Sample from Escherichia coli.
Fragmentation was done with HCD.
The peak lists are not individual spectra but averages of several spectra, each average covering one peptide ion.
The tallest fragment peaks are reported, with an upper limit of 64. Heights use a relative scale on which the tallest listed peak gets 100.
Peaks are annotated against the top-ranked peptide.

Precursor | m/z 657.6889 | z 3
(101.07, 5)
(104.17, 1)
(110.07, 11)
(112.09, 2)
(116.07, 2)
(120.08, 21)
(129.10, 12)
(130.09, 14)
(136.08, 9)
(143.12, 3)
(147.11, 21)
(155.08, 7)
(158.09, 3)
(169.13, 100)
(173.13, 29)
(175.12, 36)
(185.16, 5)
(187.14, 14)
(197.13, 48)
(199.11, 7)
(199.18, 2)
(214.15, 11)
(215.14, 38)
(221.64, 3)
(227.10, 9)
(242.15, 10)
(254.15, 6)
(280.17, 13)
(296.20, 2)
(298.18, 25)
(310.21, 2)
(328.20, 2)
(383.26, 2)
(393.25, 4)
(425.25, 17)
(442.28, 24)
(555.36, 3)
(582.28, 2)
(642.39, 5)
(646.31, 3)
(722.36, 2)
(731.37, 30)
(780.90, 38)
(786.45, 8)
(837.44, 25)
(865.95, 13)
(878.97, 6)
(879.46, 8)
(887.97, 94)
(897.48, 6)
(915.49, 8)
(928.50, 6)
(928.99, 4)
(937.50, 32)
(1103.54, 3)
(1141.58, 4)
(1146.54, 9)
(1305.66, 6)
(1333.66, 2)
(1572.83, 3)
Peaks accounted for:
ion	m/z
y1	175.12
y4	442.28
y4^2	221.64
y5	555.36
y6	642.39
y8	786.45
y9	915.49
y11^2	582.28
y12^2	646.31
y14^2	731.37
y15^2	780.90
y16^2	837.44
y17^2	887.97
y18^2	937.50
b2	197.13
b3	298.18
y1-NH3	158.09
y3-NH3	328.20
y4-NH3	425.25
y9-H2O	897.48
y11-NH3	1146.54
y14-H2O^2	722.36
y17-H2O^2	878.97
y17-NH3^2	879.46
y18-H2O^2	928.50
y18-NH3^2	928.99
b3-H2O	280.17
b4-H2O	393.25
a2	169.13
int. PG	155.08
int. TI-CO	187.14
int. LQ-CO	214.15
int. TI	215.14
int. LQ	242.15
int. IVGL	383.26
imm Q	101.07
imm R-NH3	112.09
Ranked matches:
1. PVTIVGLQPEEGSSIPGIR, carrying a sodium ion in place of a proton (+21.982 Da) at an undetermined site 99%
Source protein: Cysteine synthase B (cysM, P16703); Species: Escherichia coli